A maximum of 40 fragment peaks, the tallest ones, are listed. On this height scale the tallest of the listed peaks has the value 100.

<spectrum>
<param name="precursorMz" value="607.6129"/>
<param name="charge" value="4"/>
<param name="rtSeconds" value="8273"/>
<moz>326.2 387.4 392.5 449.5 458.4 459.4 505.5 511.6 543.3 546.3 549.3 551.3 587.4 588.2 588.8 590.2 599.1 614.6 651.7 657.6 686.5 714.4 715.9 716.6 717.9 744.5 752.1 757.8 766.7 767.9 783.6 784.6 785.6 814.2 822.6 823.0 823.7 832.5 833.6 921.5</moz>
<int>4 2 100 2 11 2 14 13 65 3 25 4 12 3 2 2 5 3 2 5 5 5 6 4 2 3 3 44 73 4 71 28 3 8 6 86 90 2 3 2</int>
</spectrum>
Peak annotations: 458.4 -> y4+; 587.4 -> y5+ +E; 686.5 -> y6+ +V; 783.6 -> y7+ +P; 392.5 -> y7++; 822.6 -> b5+; 715.9 -> b10++; 766.7 -> b11++ +T; 823.0 -> b12++ +L; 757.8 -> b11-H2O++; 459.4 -> y4+ isotope; 588.2 -> y5+ isotope; 784.6 -> y7+ isotope
Best match: [TMTpro]-GIFEALRPLETLPVEGLIR
Reliability: 0.99
Chemical formula: C106[13C]7H188N26[15N]2O30
Calculated monoisotopic mass: 2426.4222 Da
Matched intensity: 61%
Backbone bonds with an ion: 7 of 18
Precursor neutral mass: 2426.422 Da

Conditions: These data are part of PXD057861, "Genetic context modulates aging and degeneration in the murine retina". Origin (species): Mus musculus. Recorded for this sample: material: retina; mixed conditions: nine mouse strains at 4, 12 and 18 months, both sexes, plus pooled carrier channel. The digesting enzyme was trypsin. Acquisition details: instrument Orbitrap Eclipse, fragmentation CID. The fragment scans are low resolution (about ±0.5 m/z).